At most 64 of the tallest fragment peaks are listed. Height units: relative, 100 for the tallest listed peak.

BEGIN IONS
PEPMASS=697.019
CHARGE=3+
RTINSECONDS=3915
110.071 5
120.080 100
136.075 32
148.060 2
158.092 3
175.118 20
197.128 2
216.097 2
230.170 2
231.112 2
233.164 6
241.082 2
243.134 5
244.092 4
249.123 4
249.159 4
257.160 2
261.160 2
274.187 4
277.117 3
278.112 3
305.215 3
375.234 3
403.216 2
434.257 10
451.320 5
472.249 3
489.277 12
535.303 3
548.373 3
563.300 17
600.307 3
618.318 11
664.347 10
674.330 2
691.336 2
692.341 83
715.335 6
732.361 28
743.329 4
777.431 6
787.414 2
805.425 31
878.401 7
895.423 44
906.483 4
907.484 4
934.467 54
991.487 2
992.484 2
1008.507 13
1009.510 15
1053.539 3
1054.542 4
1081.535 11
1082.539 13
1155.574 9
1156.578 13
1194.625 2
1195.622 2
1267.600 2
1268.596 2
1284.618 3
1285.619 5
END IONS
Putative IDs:
1. (tmtpro)-EEEIEFLYNENTVR (prob. 0.99)
Molecular formula: C86[13C]7H142N20[15N]2O32; Monoisotopic mass: 2088.0336 Da; Matched intensity: 91%; Cleavages seen: 13 of 13; Organism: Homo sapiens; Neutral mass: 2088.035 Da; Order taken from the database: none
Interpreted peaks:
ion	m/z
imm(F)	120.080
imm(Y)	136.075
y1-NH3	158.092
y1	175.118
internal NT	216.097
internal FL-CO	233.164
internal EI	243.134
internal NE	244.092
internal EF-CO	249.123
y2-NH3	257.160
internal FL	261.160
y2	274.187
internal EF	277.117
internal YN	278.112
whole tag	305.215
y3	375.234
b1	434.257
y4-NH3	472.249
y4	489.277
a2	535.303
b2	563.300
y5-H2O	600.307
y5	618.318
a3	664.347
b3-H2O	674.330
p-NH3 3+	691.336
b3	692.341
y6-NH3	715.335
y6	732.361
a4	777.431
b4-H2O	787.414
b4	805.425
y7-NH3	878.401
y7	895.423
b5	934.467
y8-NH3	991.487
y8-NH3 isotope	992.484
y8	1008.507
y8 isotope	1009.510
a6	1053.539
b6	1081.535
b6 isotope	1082.539
y9	1155.574
b7	1194.625
b7 isotope	1195.622
y10-NH3	1267.600
y10-NH3 isotope	1268.596
y10	1284.618

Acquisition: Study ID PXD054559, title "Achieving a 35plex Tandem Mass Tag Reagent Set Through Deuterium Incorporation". This one is from Homo sapiens. Proteins were cut into peptides with trypsin. For these spectra the fragmentation method was HCD.